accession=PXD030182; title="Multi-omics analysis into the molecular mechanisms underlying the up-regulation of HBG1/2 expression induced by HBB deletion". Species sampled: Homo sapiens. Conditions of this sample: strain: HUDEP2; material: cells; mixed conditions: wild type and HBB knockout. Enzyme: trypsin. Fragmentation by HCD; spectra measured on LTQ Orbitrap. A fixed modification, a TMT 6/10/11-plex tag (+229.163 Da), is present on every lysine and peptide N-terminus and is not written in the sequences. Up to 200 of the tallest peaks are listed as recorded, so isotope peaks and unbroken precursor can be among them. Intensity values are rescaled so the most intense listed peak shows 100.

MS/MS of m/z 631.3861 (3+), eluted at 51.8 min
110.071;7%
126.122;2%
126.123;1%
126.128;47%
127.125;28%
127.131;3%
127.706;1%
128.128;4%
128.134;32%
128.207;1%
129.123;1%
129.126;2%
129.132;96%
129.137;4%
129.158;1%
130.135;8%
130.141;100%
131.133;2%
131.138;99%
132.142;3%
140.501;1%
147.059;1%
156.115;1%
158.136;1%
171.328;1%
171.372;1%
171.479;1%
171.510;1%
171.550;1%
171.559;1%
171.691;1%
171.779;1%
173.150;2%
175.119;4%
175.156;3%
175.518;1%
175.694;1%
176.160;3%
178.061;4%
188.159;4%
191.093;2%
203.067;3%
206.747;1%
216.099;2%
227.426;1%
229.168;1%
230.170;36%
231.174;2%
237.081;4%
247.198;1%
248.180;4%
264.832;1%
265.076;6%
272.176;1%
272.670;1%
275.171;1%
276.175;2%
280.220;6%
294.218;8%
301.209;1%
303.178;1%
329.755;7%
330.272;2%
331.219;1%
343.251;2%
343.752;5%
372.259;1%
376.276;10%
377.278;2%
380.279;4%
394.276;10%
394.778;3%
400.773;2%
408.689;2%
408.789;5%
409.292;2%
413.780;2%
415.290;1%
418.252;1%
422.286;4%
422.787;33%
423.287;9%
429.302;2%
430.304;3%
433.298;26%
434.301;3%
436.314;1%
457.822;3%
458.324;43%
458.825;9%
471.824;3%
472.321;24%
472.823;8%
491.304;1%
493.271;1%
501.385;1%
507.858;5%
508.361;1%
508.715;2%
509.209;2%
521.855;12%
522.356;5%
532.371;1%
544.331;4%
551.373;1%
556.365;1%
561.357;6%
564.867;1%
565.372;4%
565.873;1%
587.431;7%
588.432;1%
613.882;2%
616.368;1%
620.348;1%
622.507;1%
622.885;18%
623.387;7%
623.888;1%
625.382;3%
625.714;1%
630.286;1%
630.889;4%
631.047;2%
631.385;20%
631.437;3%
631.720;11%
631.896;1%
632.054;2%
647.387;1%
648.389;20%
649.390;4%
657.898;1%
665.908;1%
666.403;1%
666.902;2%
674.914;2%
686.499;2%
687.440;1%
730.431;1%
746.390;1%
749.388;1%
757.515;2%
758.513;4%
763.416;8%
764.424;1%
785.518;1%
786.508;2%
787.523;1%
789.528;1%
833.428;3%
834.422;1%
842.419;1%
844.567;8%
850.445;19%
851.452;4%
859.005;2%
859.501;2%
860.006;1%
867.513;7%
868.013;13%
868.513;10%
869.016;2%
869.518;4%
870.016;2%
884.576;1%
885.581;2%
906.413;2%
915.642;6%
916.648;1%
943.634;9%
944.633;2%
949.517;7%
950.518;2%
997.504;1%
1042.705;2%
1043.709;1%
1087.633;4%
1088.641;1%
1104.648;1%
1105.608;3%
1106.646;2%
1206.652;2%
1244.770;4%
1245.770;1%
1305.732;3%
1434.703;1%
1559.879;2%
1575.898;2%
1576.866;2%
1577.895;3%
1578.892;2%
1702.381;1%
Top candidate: KVTGVVSDSQGK
Confidence: 99%
Formula: C74[13C]12H149N18[15N]3O25; Backbone bonds with an ion: 11 of 11; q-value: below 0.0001; Source protein: Oxysterol-binding protein 2 (OSBP2, Q969R2); Species: Homo sapiens; Precursor neutral mass: 1891.136 Da
Peak assignments: 126.122: reporter, 126.123: reporter, 126.128: reporter, 127.125: reporter, 127.131: reporter, 128.128: reporter, 128.134: reporter, 129.126: reporter, 129.132: reporter, 129.137: reporter, 130.135: reporter, 130.141: reporter, 131.133: reporter, 131.138: reporter, 132.142: reporter isotope, 203.067: int SD, 216.099: int SQ, 230.170: intact tag, 231.174: intact tag isotope, 272.670: y3-NH3^2, 294.218: b1^2, 343.752: b2^2, 376.276: y1, 377.278: y1 isotope, 394.276: b3^2, 394.778: b3^2 isotope, 413.780: b4-H2O^2, 415.290: y2-H2O, 422.787: b4^2, 423.287: b4^2 isotope, 433.298: y2, 434.301: y2 isotope, 472.321: b5^2, 472.823: b5^2 isotope, 521.855: b6^2, 522.356: b6^2 isotope, 544.331: y3-NH3, 556.365: b7-H2O^2, 561.357: y3, 565.372: b7^2, 565.873: b7^2 isotope, 587.431: b1, 588.432: b1 isotope, 613.882: b8-H2O^2, 622.885: b8^2, 623.387: b8^2 isotope, 623.888: b8^2 2nd isotope, 625.382: parent-H2O^3, 625.714: parent-H2O^3 isotope, 631.385: parent^3, 631.720: parent^3 isotope, 632.054: parent^3 2nd isotope, 648.389: y4, 649.390: y4 isotope, 686.499: b2, 730.431: b10^2, 746.390: y5-NH3, 763.416: y5, 764.424: y5 isotope, 833.428: y6-NH3, 844.567: b4, 850.445: y6, 851.452: y6 isotope, 915.642: a5, 916.648: a5 isotope, 943.634: b5, 944.633: b5 isotope, 949.517: y7, 950.518: y7 isotope, 1042.705: b6, 1043.709: b6 isotope, 1105.608: y9, 1206.652: y10, 1244.770: b8, 1245.770: b8 isotope, 1305.732: y11